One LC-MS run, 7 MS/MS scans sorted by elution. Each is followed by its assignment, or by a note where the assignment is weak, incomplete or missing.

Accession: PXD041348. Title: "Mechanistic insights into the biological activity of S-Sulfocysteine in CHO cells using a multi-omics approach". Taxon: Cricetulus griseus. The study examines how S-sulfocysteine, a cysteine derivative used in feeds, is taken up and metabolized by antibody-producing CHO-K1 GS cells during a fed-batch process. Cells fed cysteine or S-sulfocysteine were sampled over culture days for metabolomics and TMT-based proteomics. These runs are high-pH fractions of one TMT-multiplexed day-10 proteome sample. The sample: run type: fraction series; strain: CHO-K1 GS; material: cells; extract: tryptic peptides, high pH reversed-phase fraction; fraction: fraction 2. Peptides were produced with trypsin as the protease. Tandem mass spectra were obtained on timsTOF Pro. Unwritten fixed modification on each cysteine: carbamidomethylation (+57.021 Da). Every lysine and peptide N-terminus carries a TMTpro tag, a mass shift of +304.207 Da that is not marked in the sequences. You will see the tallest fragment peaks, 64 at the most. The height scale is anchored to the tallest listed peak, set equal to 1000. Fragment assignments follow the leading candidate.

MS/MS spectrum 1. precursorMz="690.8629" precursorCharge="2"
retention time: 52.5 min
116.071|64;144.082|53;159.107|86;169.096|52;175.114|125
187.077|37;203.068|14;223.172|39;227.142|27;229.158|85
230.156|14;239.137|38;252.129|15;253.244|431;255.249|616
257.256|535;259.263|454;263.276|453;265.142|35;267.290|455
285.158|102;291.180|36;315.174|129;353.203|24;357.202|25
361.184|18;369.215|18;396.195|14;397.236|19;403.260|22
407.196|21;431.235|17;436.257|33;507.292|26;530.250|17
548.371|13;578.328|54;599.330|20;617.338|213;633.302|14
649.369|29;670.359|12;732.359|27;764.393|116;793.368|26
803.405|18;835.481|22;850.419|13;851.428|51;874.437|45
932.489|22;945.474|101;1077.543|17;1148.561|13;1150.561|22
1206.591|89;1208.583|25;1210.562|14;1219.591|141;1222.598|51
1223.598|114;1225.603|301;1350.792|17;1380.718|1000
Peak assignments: y3 +QQR 431.235 | y5 +SV 617.338 | y6 +D 732.359 | y7 +A 803.405 | y8 +A 874.437 | y9 +A 945.474 | b1 +M 436.257 | b2 +A 507.292 | b3 +A 578.328 | b4 +A 649.369 | b5 +D 764.393 | b6 +S 851.428 | b9 +VQQ 1206.591 | y5-H2O 599.330 | b7-H2O 932.489 | parent 1380.718
Hits:
1) MAAADSVQQR	90%
Matched intensity: 28%; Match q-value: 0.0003

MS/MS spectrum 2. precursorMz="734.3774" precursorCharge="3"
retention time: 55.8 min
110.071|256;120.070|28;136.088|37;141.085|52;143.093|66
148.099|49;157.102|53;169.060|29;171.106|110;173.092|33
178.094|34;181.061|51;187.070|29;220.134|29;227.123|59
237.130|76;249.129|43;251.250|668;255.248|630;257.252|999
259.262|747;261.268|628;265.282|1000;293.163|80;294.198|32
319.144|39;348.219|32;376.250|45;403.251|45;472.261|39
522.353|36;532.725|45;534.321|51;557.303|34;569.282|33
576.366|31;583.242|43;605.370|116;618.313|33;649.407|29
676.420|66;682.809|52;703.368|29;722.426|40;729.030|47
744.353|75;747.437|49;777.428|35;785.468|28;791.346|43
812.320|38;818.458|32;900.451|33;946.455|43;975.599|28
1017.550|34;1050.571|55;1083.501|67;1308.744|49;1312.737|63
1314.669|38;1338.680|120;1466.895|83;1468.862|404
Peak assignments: y7 744.353 | y9 +TT 946.455 | y10 +H 1083.501 | b10-H2O 1338.680 | a3 576.366 | immonium H 110.071
Hits:
1) EVAVTQDAHTTQDASPAR	60%
2) other	40%

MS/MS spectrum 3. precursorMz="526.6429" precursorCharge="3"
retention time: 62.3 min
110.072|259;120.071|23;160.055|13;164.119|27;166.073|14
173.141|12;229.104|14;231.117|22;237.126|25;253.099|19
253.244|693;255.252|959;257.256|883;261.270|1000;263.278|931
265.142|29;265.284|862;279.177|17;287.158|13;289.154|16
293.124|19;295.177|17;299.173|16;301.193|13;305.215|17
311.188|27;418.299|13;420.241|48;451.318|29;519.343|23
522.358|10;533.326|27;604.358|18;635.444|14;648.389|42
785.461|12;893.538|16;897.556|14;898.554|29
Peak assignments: y1 +K 451.318 | b1 +L 418.299 | b2 +T 519.343 | b3 +E 648.389 | b4 +H 785.461 | immonium H 110.072 | intact tag 305.215
Hits:
1) LTEHVQDK	90%
Matched intensity: 6%; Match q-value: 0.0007; From protein: Glycerol-3-phosphate acyltransferase 4 (Gpat4, G3HHI4); Protein positions: 305-312

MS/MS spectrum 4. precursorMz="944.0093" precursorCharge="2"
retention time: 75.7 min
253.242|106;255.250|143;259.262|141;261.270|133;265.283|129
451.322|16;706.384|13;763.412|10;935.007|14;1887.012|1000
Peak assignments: y1 +K 451.322 | b4 706.384 | b5 +G 763.412 | parent-H2O^2 935.007 | parent 1887.012
Hits:
1) ACVAGTSDAEAVK	90%
Matched intensity: 62%; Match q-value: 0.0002

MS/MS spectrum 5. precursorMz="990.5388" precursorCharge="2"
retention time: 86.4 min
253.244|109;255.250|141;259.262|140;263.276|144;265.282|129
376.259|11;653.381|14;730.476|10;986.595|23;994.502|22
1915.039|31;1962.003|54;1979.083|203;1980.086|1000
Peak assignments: y3 +DSK 653.381 | y6 +PED 994.502 | b4 730.476 | b6 +QQ 986.595 | parent 1980.086
Hits:
1) ALLQQQPEDDSK	90%
Matched intensity: 53%; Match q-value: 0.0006

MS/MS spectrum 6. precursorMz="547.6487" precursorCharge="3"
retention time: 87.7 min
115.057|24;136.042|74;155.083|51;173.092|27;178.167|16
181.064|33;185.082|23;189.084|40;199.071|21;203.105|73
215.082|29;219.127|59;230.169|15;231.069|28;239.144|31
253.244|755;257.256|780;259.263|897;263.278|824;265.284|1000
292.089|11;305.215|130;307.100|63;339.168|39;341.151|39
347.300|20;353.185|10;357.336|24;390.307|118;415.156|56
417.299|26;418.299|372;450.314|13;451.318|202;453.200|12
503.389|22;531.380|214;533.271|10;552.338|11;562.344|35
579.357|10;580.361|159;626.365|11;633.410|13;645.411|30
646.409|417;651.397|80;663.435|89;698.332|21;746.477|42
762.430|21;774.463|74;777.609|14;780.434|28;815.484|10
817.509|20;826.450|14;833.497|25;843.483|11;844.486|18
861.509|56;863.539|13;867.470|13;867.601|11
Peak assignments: y1 +K 451.318 | y2 +E 580.361 | y3 +A 651.397 | y4 +E 780.434 | y5 +S 867.470 | b1 +I 418.299 | b2 +L 531.380 | b3 +D 646.409 | b4 +Q 774.463 | y2-H2O 562.344 | y4-H2O 762.430 | b5-H2O 843.483 | a1 390.307 | a2 503.389 | intact tag 305.215
Hits:
1) ILDQSEAEK	99%
Matched intensity: 26%; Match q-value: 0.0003

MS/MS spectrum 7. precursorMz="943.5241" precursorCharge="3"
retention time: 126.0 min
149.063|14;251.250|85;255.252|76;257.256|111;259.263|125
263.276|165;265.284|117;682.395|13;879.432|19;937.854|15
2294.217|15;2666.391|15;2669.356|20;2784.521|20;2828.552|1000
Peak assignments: y9^2 682.395 | y19 2294.217 | b6 879.432 | parent-NH3^3 937.854 | parent 2828.552
Hits:
1) ETEGGTVLTATTSELEAINKR	60%
2) other	40%